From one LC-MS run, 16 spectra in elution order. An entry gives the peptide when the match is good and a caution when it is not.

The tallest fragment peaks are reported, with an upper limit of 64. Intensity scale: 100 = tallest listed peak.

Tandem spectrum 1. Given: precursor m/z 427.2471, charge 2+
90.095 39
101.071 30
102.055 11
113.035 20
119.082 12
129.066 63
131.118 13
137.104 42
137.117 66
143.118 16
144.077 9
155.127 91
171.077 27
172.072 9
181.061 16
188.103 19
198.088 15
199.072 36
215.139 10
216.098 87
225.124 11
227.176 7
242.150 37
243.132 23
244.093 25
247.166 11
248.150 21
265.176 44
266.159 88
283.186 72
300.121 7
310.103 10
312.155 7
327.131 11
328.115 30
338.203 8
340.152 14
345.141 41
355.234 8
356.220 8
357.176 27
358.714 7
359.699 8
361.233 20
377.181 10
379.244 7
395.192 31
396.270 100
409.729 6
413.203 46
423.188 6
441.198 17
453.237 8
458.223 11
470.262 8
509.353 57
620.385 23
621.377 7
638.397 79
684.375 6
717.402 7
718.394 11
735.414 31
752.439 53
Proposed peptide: TNELLQK[+8.0142] 0.99
Fragment annotation:
| m/z | ion |
|---|---|
| 155.127 | y1 |
| 283.186 | y2 |
| 396.270 | y3 |
| 509.353 | y4 |
| 638.397 | y5 |
| 752.439 | y6 |
| 216.098 | b2 |
| 345.141 | b3 |
| 458.223 | b4 |
| 137.117 | y1-H2O |
| 265.176 | y2-H2O |
| 266.159 | y2-NH3 |
| 379.244 | y3-NH3 |
| 620.385 | y5-H2O |
| 735.414 | y6-NH3 |
| 198.088 | b2-H2O |
| 199.072 | b2-NH3 |
| 327.131 | b3-H2O |
| 328.115 | b3-NH3 |
| 441.198 | b4-NH3 |
| 188.103 | a2 |
| 215.139 | int EL-CO |
| 225.124 | int EL-H2O |
| 227.176 | int LL |
| 242.150 | int LQ |
| 243.132 | int EL |
| 244.093 | int NE |
| 355.234 | int LLQ |
| 356.220 | int ELL |
| 357.176 | int NEL |
| 470.262 | int NELL |
| 101.071 | imm Q |
| 102.055 | imm E |

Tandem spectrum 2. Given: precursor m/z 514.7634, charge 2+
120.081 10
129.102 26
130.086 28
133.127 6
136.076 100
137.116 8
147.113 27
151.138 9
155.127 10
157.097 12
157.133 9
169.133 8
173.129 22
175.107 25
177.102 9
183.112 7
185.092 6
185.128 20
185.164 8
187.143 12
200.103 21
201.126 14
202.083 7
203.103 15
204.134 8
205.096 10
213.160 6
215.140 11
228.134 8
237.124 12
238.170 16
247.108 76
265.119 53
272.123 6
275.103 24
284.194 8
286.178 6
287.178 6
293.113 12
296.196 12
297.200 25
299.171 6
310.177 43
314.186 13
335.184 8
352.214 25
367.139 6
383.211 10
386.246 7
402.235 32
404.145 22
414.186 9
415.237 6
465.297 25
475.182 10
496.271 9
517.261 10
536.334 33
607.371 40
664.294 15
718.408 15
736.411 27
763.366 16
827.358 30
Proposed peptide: EYEAALNSK[+4.0251] 0.99
Fragment annotation:
| m/z | ion |
|---|---|
| 151.138 | y1 |
| 238.170 | y2 |
| 352.214 | y3 |
| 465.297 | y4 |
| 536.334 | y5 |
| 607.371 | y6 |
| 736.411 | y7 |
| 293.113 | b2 |
| 133.127 | y1-H2O |
| 335.184 | y3-NH3 |
| 718.408 | y7-H2O |
| 275.103 | b2-H2O |
| 404.145 | b3-H2O |
| 475.182 | b4-H2O |
| 265.119 | a2 |
| 272.123 | int EAA |
| 299.171 | int ALN |
| 136.076 | imm Y |

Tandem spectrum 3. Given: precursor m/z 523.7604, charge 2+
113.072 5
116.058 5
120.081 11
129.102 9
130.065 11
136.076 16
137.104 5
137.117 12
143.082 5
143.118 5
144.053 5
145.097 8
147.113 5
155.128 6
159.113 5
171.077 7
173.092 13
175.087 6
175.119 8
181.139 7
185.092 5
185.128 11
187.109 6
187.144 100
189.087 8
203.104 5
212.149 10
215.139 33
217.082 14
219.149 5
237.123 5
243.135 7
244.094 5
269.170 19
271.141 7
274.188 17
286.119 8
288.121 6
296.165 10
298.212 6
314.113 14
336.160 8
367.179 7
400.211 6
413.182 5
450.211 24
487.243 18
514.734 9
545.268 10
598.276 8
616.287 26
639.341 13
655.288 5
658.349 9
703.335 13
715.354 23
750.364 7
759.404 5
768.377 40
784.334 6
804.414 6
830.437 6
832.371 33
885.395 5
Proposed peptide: TLEEM[+15.9949]ELR[+10.0083] 0.95
Fragment annotation:
| m/z | ion |
|---|---|
| 185.128 | y1 |
| 298.212 | y2 |
| 703.335 | y5 |
| 832.371 | y6 |
| 215.139 | b2 |
| 768.377 | y6-CH4SO |
| 187.144 | a2 |

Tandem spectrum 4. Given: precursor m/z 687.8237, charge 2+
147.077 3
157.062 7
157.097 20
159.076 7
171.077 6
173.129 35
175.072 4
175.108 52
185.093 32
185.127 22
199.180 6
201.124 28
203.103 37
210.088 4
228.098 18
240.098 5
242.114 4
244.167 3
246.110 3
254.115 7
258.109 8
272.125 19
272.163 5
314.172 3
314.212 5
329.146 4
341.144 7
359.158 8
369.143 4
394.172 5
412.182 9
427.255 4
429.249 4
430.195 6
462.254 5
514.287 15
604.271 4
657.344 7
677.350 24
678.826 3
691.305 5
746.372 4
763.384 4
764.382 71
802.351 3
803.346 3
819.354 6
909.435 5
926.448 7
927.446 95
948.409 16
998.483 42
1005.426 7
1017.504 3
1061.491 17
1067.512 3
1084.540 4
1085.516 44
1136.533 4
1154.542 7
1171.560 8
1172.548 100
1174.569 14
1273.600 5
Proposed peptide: TTSSAYSYSLER[+10.0083] 0.99
Fragment annotation:
| m/z | ion |
|---|---|
| 185.127 | y1 |
| 314.172 | y2 |
| 427.255 | y3 |
| 514.287 | y4 |
| 677.350 | y5 |
| 764.382 | y6 |
| 927.446 | y7 |
| 998.483 | y8 |
| 1085.516 | y9 |
| 1172.548 | y10 |
| 1273.600 | y11 |
| 203.103 | b2 |
| 746.372 | y6-H2O |
| 909.435 | y7-H2O |
| 1067.512 | y9-H2O |
| 1154.542 | y10-H2O |
| 185.093 | b2-H2O |
| 272.125 | b3-H2O |
| 359.158 | b4-H2O |
| 430.195 | b5-H2O |
| 175.108 | a2 |
| 678.826 | parent-H2O++ |
| 147.077 | int SS-CO |
| 157.062 | int SS-H2O |
| 159.076 | int SA |
| 173.129 | int SL-CO |
| 175.072 | int SS |
| 201.124 | int SL |
| 228.098 | int SSA-H2O |
| 246.110 | int SSA |

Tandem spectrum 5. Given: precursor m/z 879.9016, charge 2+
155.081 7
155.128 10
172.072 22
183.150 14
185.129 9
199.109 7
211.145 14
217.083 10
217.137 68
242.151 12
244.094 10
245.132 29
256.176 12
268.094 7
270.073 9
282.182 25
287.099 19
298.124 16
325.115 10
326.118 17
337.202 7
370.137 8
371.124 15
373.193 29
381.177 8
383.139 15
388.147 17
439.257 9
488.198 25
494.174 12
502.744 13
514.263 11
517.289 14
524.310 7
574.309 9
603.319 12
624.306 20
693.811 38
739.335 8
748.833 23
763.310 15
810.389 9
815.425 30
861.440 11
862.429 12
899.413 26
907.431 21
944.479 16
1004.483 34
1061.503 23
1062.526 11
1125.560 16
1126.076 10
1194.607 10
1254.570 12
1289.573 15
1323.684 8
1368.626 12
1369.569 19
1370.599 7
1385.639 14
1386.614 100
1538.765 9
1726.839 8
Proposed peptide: MLQPC[+125.0477]GPPADK[+8.0142]PEEN 0.90
Fragment annotation:
| m/z | ion |
|---|---|
| 488.198 | y4 |
| 624.306 | y5 |
| 739.335 | y6 |
| 907.431 | y8 |
| 1004.483 | y9 |
| 502.744 | y9++ |
| 1061.503 | y10 |
| 1289.573 | y11 |
| 1386.614 | y12 |
| 693.811 | y12++ |
| 245.132 | b2 |
| 373.193 | b3 |
| 244.094 | y2-H2O |
| 1369.569 | y12-NH3 |
| 748.833 | y13-H2O++ |
| 1254.570 | b11-NH3 |
| 217.137 | a2 |
| 155.081 | int GP |
| 242.151 | int LQ |
| 298.124 | int PC[+125.0477]-CO |
| 326.118 | int PC[+125.0477] |
| 381.177 | int PPAD |
| 383.139 | int PC[+125.0477]G |
| 517.289 | int PPADK[+8.0142] |

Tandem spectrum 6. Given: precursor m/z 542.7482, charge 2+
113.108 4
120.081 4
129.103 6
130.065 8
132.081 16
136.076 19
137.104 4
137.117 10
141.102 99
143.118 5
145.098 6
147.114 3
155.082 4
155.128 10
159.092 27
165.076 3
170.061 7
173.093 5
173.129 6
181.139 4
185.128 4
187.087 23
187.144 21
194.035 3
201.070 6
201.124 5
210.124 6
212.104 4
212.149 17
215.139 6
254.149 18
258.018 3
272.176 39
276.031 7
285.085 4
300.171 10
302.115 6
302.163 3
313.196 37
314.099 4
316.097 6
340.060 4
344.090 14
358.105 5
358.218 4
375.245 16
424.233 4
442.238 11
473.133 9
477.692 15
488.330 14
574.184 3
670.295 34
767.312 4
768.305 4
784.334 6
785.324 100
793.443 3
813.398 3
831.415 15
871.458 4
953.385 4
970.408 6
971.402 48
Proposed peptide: LWDC[+125.0477]ETGK[+8.0142] 0.90
Fragment annotation:
| m/z | ion |
|---|---|
| 155.128 | y1 |
| 212.149 | y2 |
| 313.196 | y3 |
| 442.238 | y4 |
| 670.295 | y5 |
| 785.324 | y6 |
| 971.402 | y7 |
| 300.171 | b2 |
| 137.117 | y1-H2O |
| 767.312 | y6-H2O |
| 953.385 | y7-H2O |
| 477.692 | y7-NH3++ |
| 272.176 | a2 |
| 302.115 | int WD |
| 316.097 | int DC[+125.0477]-CO |
| 344.090 | int DC[+125.0477] |
| 358.105 | int C[+125.0477]E |
| 473.133 | int DC[+125.0477]E |
| 574.184 | int DC[+125.0477]ET |
| 159.092 | imm W |

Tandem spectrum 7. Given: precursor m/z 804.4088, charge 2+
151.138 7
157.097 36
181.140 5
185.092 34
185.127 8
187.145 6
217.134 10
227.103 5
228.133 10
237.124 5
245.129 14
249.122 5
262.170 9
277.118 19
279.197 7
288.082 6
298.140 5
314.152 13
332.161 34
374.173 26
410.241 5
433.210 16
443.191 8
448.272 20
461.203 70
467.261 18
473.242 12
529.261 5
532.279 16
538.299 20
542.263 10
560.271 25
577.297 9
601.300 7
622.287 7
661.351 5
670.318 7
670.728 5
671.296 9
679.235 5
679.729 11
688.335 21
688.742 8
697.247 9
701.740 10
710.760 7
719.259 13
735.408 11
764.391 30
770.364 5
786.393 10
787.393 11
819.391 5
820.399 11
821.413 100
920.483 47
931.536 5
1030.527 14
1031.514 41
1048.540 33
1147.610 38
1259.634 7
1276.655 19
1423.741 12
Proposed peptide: SPFEVQVGPEAGMQK[+4.0251] 0.99
Fragment annotation:
| m/z | ion |
|---|---|
| 151.138 | y1 |
| 279.197 | y2 |
| 410.241 | y3 |
| 467.261 | y4 |
| 538.299 | y5 |
| 764.391 | y7 |
| 821.413 | y8 |
| 920.483 | y9 |
| 1048.540 | y10 |
| 1147.610 | y11 |
| 1276.655 | y12 |
| 185.092 | b2 |
| 332.161 | b3 |
| 461.203 | b4 |
| 560.271 | b5 |
| 688.335 | b6 |
| 787.393 | b7 |
| 262.170 | y2-NH3 |
| 1030.527 | y10-H2O |
| 1031.514 | y10-NH3 |
| 1259.634 | y12-NH3 |
| 314.152 | b3-H2O |
| 443.191 | b4-H2O |
| 542.263 | b5-H2O |
| 670.318 | b6-H2O |
| 157.097 | a2 |
| 433.210 | a4 |
| 532.279 | a5 |
| 217.134 | int PF-CO |
| 227.103 | int PE |
| 228.133 | int VQ |
| 245.129 | int PF |
| 249.122 | int FE-CO |
| 277.118 | int FE |
| 298.140 | int PEA |
| 374.173 | int PFE |
| 473.242 | int PFEV |
| 601.300 | int PFEVQ |

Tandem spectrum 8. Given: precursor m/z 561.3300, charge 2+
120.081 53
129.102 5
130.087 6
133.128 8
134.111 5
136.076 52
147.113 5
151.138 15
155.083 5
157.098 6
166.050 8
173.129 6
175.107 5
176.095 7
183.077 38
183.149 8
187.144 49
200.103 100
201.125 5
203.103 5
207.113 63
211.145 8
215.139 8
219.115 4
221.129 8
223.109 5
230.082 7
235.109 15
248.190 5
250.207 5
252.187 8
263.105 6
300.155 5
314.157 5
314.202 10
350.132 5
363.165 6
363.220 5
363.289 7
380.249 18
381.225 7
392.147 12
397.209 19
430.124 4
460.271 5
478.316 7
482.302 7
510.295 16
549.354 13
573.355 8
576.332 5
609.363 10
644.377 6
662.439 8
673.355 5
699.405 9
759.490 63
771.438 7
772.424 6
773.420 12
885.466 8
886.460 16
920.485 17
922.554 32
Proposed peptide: AQYPIADLVK[+4.0251] 0.99
Fragment annotation:
| m/z | ion |
|---|---|
| 151.138 | y1 |
| 250.207 | y2 |
| 363.289 | y3 |
| 478.316 | y4 |
| 549.354 | y5 |
| 662.439 | y6 |
| 759.490 | y7 |
| 380.249 | y7++ |
| 922.554 | y8 |
| 200.103 | b2 |
| 363.165 | b3 |
| 133.128 | y1-H2O |
| 134.111 | y1-NH3 |
| 183.077 | b2-NH3 |
| 183.149 | int PI-CO |
| 211.145 | int PI |
| 300.155 | int IAD |
| 397.209 | int PIAD |
| 510.295 | int PIADL |
| 609.363 | int PIADLV |
| 136.076 | imm Y |

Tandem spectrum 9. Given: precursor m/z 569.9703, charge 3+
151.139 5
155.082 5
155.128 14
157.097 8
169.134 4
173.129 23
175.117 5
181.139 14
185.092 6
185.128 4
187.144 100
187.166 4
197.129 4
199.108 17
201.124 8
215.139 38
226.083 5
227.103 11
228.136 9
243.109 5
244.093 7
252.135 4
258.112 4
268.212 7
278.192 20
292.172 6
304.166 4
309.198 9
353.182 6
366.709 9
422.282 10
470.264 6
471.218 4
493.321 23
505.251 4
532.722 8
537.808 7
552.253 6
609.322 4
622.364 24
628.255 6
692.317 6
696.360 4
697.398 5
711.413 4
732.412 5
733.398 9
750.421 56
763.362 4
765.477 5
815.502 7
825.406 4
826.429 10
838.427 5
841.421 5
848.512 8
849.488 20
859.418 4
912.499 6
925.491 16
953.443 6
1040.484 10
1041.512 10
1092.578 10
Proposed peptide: TLSSVQNEVQEALQR[+6.0201] 0.99
Fragment annotation:
| m/z | ion |
|---|---|
| 181.139 | y1 |
| 309.198 | y2 |
| 422.282 | y3 |
| 493.321 | y4 |
| 622.364 | y5 |
| 750.421 | y6 |
| 849.488 | y7 |
| 1092.578 | y9 |
| 215.139 | b2 |
| 859.418 | b8 |
| 292.172 | y2-NH3 |
| 732.412 | y6-H2O |
| 733.398 | y6-NH3 |
| 366.709 | y6-H2O++ |
| 197.129 | b2-H2O |
| 470.264 | b5-H2O |
| 187.144 | a2 |
| 173.129 | int LS-CO |
| 185.128 | int AL |
| 201.124 | int LS |
| 226.083 | int NE-H2O |
| 228.136 | int VQ |
| 243.109 | int QN |
| 244.093 | int NE |
| 471.218 | int VQNE |

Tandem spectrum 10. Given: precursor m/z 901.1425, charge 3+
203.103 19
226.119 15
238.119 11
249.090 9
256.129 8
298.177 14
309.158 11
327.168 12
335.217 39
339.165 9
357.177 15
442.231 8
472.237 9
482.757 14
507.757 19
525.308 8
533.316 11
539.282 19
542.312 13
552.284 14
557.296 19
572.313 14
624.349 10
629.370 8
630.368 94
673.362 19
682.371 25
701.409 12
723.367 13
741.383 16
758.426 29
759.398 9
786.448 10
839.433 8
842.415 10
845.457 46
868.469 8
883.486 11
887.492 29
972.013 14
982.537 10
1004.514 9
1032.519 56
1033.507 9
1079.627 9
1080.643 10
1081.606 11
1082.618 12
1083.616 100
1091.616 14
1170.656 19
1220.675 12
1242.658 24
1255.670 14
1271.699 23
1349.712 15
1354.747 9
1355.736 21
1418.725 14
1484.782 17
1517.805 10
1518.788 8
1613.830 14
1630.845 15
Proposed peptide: TTPSATSLPQTVVM[+15.9949]TSPVTLTSQTTK[+8.0142] 0.90
Fragment annotation:
| m/z | ion |
|---|---|
| 572.313 | y5 |
| 673.362 | y6 |
| 786.448 | y7 |
| 887.492 | y8 |
| 1083.616 | y10 |
| 542.312 | y10++ |
| 1170.656 | y11 |
| 1271.699 | y12 |
| 1418.725 | y13 |
| 1517.805 | y14 |
| 972.013 | y18++ |
| 203.103 | b2 |
| 759.398 | b8 |
| 741.383 | b8-H2O |
| 238.119 | int PSA-H2O |
| 256.129 | int PSA |
| 298.177 | int SLP |
| 309.158 | int PQT-H2O |
| 327.168 | int PQT |
| 357.177 | int TPSA |
| 525.308 | int PQTVV |
| 557.296 | int PSATSL |

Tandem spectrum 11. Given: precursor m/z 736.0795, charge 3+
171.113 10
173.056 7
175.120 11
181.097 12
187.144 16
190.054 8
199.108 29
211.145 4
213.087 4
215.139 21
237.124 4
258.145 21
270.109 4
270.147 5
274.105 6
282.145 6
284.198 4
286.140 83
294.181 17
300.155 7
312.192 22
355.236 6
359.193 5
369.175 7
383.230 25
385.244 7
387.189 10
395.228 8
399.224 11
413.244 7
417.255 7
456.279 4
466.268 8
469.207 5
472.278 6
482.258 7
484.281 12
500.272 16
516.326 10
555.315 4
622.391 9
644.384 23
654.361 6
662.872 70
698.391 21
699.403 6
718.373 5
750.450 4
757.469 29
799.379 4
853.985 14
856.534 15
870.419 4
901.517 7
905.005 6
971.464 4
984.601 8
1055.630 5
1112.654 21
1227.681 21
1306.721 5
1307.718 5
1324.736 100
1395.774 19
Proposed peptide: DGLITPTIAPN[+0.9840]GAQVLQVK[+114.0429]R 0.90
Fragment annotation:
| m/z | ion |
|---|---|
| 175.120 | y1 |
| 417.255 | y2 |
| 516.326 | y3 |
| 644.384 | y4 |
| 757.469 | y5 |
| 856.534 | y6 |
| 984.601 | y7 |
| 1055.630 | y8 |
| 1112.654 | y9 |
| 1227.681 | y10 |
| 1324.736 | y11 |
| 662.872 | y11++ |
| 1395.774 | y12 |
| 698.391 | y12++ |
| 853.985 | y15++ |
| 173.056 | b2 |
| 286.140 | b3 |
| 399.224 | b4 |
| 500.272 | b5 |
| 1307.718 | y11-NH3 |
| 654.361 | y11-NH3++ |
| 482.258 | b5-H2O |
| 258.145 | a3 |
| 472.278 | a5 |
| 171.113 | int GL |
| 181.097 | int TP-H2O |
| 187.144 | int IT-CO |
| 199.108 | int TP |
| 213.087 | int PN[+0.9840] |
| 215.139 | int IT |
| 270.109 | int PN[+0.9840]G |
| 282.145 | int TPT-H2O |
| 284.198 | int GLI |
| 294.181 | int ITP-H2O |
| 300.155 | int TPT |
| 312.192 | int ITP |
| 383.230 | int PTIA |
| 385.244 | int GLIT |
| 469.207 | int PN[+0.9840]GAQ |

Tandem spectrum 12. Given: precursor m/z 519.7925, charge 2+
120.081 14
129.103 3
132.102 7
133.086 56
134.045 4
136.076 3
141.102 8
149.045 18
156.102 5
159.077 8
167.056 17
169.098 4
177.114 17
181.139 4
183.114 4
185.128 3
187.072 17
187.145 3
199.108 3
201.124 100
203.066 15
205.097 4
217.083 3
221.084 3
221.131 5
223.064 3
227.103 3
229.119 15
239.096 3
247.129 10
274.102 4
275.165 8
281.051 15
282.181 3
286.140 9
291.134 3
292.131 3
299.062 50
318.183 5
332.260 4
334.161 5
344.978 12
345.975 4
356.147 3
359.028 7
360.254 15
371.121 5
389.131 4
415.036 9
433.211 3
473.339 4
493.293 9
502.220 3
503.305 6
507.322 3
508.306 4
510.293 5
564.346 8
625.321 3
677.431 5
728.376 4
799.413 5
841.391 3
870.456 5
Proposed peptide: unassigned

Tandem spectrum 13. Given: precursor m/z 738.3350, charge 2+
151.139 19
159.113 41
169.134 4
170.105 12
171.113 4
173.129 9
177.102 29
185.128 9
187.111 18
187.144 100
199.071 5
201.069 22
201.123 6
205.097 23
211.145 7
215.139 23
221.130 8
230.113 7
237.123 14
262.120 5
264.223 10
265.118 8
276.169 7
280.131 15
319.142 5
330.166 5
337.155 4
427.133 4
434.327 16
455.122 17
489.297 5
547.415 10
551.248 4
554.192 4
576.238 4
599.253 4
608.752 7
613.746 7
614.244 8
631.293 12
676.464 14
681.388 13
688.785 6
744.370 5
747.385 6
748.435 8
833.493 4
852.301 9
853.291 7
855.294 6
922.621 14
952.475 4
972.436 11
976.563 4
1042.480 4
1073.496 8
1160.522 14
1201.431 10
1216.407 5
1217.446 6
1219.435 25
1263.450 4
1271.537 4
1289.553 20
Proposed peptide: SVESTC[+125.0477]LC[+125.0477]FAR[+10.0083] 0.90
Fragment annotation:
| m/z | ion |
|---|---|
| 185.128 | y1 |
| 631.293 | y4 |
| 744.370 | y5 |
| 972.436 | y6 |
| 1073.496 | y7 |
| 1160.522 | y8 |
| 1289.553 | y9 |
| 187.111 | b2 |
| 1271.537 | y9-H2O |
| 159.113 | a2 |

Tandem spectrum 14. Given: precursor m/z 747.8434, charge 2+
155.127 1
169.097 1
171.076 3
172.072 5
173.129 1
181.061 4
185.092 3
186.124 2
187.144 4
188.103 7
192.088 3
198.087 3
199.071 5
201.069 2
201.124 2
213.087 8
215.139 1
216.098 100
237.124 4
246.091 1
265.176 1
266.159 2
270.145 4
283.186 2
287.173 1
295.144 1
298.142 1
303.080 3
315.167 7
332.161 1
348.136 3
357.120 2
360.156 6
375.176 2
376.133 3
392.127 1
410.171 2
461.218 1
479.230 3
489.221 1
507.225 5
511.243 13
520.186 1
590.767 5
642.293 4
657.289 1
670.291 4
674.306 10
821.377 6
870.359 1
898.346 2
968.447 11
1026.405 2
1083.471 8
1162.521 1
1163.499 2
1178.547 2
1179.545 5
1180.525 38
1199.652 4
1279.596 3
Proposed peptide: TNVPDFFYC[+125.0477]QK[+8.0142] 0.90
Fragment annotation:
| m/z | ion |
|---|---|
| 155.127 | y1 |
| 283.186 | y2 |
| 511.243 | y3 |
| 968.447 | y6 |
| 1083.471 | y7 |
| 1180.525 | y8 |
| 590.767 | y8++ |
| 1279.596 | y9 |
| 216.098 | b2 |
| 315.167 | b3 |
| 821.377 | b7 |
| 265.176 | y2-H2O |
| 266.159 | y2-NH3 |
| 1162.521 | y8-H2O |
| 1163.499 | y8-NH3 |
| 198.087 | b2-H2O |
| 199.071 | b2-NH3 |
| 298.142 | b3-NH3 |
| 657.289 | b6-NH3 |
| 188.103 | a2 |
| 287.173 | a3 |
| 185.092 | int PD-CO |
| 213.087 | int PD |
| 295.144 | int FF |
| 357.120 | int C[+125.0477]Q |
| 360.156 | int PDF |
| 392.127 | int YC[+125.0477] |
| 410.171 | int DFF |
| 507.225 | int PDFF |
| 520.186 | int YC[+125.0477]Q |
| 670.291 | int PDFFY |
| 898.346 | int PDFFYC[+125.0477] |

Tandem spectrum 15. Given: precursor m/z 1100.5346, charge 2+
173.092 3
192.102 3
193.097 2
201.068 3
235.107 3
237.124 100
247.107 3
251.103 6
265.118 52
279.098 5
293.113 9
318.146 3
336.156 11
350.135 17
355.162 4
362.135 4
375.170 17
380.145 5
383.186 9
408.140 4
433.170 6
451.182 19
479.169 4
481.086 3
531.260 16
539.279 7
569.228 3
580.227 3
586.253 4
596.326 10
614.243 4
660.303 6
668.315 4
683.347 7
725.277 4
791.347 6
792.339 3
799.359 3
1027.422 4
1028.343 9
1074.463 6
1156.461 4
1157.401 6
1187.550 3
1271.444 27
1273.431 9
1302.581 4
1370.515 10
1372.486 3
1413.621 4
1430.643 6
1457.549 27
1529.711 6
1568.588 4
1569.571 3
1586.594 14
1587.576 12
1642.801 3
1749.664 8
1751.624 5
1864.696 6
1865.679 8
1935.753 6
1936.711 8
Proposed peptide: TAIGNTLVQDIC[+125.0477]YSPDTQK[+8.0142] 0.90
Fragment annotation:
| m/z | ion |
|---|---|
| 683.347 | y6 |
| 1074.463 | y8 |
| 1187.550 | y9 |
| 1302.581 | y10 |
| 1430.643 | y11 |
| 1529.711 | y12 |
| 1642.801 | y13 |
| 173.092 | b2 |
| 1413.621 | y11-NH3 |

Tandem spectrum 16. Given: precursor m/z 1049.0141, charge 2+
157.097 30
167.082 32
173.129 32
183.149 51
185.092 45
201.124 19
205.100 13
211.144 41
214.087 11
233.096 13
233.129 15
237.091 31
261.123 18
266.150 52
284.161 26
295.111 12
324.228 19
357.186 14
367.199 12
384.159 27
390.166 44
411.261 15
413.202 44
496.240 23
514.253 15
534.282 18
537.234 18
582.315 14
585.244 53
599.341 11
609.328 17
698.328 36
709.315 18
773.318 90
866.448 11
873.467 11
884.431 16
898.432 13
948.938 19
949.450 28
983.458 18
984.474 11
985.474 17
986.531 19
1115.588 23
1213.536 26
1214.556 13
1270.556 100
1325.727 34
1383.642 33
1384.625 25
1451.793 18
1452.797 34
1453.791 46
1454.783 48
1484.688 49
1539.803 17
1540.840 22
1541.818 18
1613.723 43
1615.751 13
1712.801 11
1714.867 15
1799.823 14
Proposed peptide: SLPSVETLGC[+125.0477]TSVIC[+125.0477]SDK[+8.0142] 0.90
Fragment annotation:
| m/z | ion |
|---|---|
| 357.186 | y3 |
| 585.244 | y4 |
| 698.328 | y5 |
| 884.431 | y7 |
| 985.474 | y8 |
| 1213.536 | y9 |
| 1270.556 | y10 |
| 1383.642 | y11 |
| 1484.688 | y12 |
| 1613.723 | y13 |
| 1712.801 | y14 |
| 1799.823 | y15 |
| 948.938 | y16++ |
| 201.124 | b2 |
| 367.199 | b4-H2O |
| 173.129 | a2 |
| 266.150 | int PSV-H2O |
| 284.161 | int PSV |
| 413.202 | int PSVE |
| 514.253 | int PSVET |

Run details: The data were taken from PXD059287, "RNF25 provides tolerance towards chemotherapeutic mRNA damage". Sample: Homo sapiens. Protease used: trypsin. Fragmentation was carried out by HCD, with Q Exactive Plus as the instrument.